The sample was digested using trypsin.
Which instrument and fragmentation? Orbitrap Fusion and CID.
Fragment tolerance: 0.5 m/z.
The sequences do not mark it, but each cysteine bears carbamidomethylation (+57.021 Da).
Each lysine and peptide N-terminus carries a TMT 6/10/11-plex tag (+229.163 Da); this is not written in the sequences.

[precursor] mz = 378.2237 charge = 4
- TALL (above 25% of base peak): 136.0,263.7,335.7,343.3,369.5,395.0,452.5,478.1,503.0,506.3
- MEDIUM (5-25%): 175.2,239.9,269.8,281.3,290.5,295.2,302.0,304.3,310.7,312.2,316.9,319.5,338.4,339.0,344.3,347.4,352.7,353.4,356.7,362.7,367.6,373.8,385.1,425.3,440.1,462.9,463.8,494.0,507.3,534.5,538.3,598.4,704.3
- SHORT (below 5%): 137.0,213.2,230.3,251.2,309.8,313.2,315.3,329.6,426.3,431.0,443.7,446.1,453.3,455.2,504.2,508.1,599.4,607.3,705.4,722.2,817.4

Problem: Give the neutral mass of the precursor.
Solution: It comes to 1508.866 Da, via (m/z − 1.00728) × 4.

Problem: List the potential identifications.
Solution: LYTDLHLLHR
Chance of being right: 99%
Alternative assignments: n/a

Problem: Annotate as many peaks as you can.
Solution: 175.2 = y1 +R, 312.2 = y2 +H, 425.3 = y3 +L, 538.3 = y4 +L, 269.8 = y4(2+), 338.4 = y5(2+) +H, 395.0 = y6(2+) +L, 263.7 = y6(3+), 452.5 = y7(2+) +D, 302.0 = y7(3+), 503.0 = y8(2+) +T, 335.7 = y8(3+), 343.3 = b1 +L, 506.3 = b2 +Y, 607.3 = b3 +T, 304.3 = b3(2+), 494.0 = y8-18(2+), 534.5 = b7-18(2+), 315.3 = a1, 478.1 = b6-18(2+) or a2, 373.8 = parent-18(4+), 136.0 = immonium Y, 426.3 = y3 iso1, 507.3 = b2 iso1

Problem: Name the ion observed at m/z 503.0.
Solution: For m/z 503.0, the assignment is y8(2+): the last 8 residues (TDLHLLHR), charge 2+.

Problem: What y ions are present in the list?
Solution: y1, y2, y3, y4, y5, y6, y7 and y8.

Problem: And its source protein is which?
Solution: Microtubule-associated protein (PAPYR_7982, A0ABQ8UH79), residues 155 to 164.

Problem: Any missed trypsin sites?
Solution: Zero.